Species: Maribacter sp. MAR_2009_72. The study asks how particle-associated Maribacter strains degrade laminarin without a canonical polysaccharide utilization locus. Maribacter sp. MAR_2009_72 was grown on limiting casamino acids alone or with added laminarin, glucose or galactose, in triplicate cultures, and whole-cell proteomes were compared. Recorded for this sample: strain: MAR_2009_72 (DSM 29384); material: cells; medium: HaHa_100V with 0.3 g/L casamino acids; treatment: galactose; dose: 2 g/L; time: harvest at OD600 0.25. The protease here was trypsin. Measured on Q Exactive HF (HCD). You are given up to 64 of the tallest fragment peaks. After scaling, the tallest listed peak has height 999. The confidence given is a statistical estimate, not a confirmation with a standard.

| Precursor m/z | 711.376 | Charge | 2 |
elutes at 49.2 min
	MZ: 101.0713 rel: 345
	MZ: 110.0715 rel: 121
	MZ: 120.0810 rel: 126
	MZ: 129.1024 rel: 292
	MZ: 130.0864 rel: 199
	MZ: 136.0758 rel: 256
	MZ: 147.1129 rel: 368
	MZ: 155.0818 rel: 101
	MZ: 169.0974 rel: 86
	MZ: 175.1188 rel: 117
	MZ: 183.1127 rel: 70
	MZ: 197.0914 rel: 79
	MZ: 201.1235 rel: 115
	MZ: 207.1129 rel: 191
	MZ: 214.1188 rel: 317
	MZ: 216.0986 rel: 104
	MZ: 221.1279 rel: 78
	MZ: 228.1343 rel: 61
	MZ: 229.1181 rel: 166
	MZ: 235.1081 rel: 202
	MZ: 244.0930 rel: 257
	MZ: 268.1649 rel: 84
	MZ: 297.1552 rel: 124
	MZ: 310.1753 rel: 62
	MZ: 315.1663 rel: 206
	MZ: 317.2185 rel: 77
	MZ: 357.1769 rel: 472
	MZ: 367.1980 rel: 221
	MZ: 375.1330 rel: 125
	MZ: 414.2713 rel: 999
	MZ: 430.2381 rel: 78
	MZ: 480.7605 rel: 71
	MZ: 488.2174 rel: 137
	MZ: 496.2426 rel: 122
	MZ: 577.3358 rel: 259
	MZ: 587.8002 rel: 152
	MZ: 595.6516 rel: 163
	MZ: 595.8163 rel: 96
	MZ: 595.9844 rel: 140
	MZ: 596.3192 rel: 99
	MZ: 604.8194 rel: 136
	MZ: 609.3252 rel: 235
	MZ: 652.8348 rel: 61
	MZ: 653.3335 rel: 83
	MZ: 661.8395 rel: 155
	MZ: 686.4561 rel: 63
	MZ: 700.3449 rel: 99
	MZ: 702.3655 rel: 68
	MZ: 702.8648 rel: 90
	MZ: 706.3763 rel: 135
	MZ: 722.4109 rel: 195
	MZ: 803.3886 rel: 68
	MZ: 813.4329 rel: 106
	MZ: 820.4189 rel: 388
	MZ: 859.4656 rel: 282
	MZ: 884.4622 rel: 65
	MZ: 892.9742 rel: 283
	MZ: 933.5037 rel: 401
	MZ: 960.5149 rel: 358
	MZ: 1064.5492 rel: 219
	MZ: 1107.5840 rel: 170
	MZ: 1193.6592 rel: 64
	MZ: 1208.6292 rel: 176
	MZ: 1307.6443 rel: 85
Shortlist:
  VNTFTHILEGYK - very strong
Chemical formula: C66H100N16O19; Matched intensity: 46%; Backbone bonds with an ion: 11 of 11; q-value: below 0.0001
Ion assignments: y_1 (147.1129), y_2 (310.1753), y_3 (367.1980), y_4 (496.2426), y_5 (609.3252), y_6 (722.4109), y_7 (859.4656), y_7^2 (430.2381), y_8 (960.5149), y_8^2 (480.7605), y_9 (1107.5840), y_10 (1208.6292), y_10^2 (604.8194), y_11^2 (661.8395), b_2 (214.1188), b_3 (315.1663), b_6 (700.3449), b_7 (813.4329), y_1-H2O (129.1024), y_1-NH3 (130.0864), y_10-H2O^2 (595.8163), y_11-H2O^2 (652.8348), y_11-NH3^2 (653.3335), b_2-NH3 (197.0914), b_3-H2O (297.1552), parent-H2O^2 (702.3655), parent-NH3^2 (702.8648), int. NT (216.0986), immonium H (110.0715), immonium F (120.0810), immonium Y (136.0758), y_10-H2O^2 M+1 (596.3192)